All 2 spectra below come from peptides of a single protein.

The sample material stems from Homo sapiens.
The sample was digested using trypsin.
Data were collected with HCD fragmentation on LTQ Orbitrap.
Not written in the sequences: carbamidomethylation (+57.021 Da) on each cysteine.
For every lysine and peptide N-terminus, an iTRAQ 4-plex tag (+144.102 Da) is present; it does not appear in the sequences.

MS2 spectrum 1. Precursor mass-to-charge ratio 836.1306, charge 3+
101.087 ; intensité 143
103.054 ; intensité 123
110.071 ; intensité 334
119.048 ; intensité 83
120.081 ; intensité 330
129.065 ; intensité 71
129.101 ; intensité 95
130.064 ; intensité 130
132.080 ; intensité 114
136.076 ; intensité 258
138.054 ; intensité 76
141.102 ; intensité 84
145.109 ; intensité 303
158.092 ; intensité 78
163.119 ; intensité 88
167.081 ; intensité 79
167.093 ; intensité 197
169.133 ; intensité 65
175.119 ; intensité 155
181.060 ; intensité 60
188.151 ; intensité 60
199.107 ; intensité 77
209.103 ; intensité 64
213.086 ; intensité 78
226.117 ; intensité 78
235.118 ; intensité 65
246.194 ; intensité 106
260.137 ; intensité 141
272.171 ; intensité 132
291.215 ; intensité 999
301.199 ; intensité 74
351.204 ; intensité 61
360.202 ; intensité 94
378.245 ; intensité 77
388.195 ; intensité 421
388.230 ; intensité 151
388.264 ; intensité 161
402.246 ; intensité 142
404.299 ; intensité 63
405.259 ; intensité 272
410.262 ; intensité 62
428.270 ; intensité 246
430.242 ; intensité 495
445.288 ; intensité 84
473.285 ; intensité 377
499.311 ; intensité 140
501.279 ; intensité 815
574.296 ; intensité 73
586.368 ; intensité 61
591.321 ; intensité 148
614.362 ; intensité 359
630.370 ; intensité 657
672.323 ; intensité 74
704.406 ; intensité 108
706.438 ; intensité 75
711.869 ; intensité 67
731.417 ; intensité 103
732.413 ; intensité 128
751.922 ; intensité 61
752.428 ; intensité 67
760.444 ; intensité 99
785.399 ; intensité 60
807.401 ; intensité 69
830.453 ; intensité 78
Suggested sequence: DQLIYNLLKEEQTPQNK [99%]
Fragment matches: 291.215 y1 +K, 405.259 y2 +N, 630.370 y4 +PQ, 731.417 y5 +T, 430.242 y6(2+) +Q, 751.922 y10(2+), 260.137 b1 +D, 388.195 b2 +Q, 501.279 b3 +L, 614.362 b4 +I, 388.230 y2-NH3, 360.202 a2, 473.285 a3, 586.368 a4, 830.453 parent-NH3(3+), 199.107 internal-TP, 226.117 internal-PQ, 402.246 internal-KE, 136.076 imm(Y), 145.109 cleaved tag, 752.428 y10(2+) iso1

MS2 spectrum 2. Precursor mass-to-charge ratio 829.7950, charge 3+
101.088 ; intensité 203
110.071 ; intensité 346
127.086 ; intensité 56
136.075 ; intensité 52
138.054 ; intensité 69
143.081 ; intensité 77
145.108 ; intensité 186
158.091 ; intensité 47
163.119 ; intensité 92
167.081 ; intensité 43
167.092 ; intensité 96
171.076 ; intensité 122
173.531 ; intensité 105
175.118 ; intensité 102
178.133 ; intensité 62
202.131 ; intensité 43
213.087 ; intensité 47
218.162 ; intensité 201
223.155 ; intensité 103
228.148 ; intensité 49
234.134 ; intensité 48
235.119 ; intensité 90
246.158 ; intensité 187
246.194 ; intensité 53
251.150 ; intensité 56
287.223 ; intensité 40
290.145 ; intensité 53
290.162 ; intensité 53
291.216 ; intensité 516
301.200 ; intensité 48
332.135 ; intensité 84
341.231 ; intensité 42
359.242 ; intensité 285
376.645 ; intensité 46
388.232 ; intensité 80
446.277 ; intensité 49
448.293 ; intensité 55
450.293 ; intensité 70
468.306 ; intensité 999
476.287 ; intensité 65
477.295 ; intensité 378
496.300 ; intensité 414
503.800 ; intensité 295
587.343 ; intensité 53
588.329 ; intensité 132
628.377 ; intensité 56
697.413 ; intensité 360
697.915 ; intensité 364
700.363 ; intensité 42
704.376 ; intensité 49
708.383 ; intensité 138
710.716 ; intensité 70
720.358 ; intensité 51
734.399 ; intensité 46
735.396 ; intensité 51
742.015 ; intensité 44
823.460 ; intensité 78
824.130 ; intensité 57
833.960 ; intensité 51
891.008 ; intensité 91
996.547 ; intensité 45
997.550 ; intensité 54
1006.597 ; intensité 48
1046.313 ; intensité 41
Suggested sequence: TLHPDLGTDKDKEQWK [99%]
Fragment matches: 291.216 y1 +K, 477.295 y2 +W, 734.399 y4 +EQ, 1006.597 y5 +K, 503.800 y5(2+), 697.413 y7(2+) +KD, 833.960 y10(2+) +GTD, 996.547 y13(2+) +PDL, 246.158 b1 +T, 359.242 b2 +L, 496.300 b3 +H, 708.383 b5 +PD, 587.343 y3-H2O, 588.329 y3-NH3, 341.231 b2-H2O, 218.162 a1, 468.306 a3, 213.087 internal-PD, 223.155 internal-LH-CO, 235.119 internal-HP, 251.150 internal-LH, 388.232 internal-DK, 110.071 imm(H), 145.108 cleaved tag, 697.915 y7(2+) iso1

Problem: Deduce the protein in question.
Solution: L-lactate dehydrogenase A chain (LDHA, P00338).

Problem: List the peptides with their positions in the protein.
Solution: DQLIYNLLKEEQTPQNK (6-22), TLHPDLGTDKDKEQWK (213-228).

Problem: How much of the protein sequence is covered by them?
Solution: Together they cover 33 out of 332 residues (10%).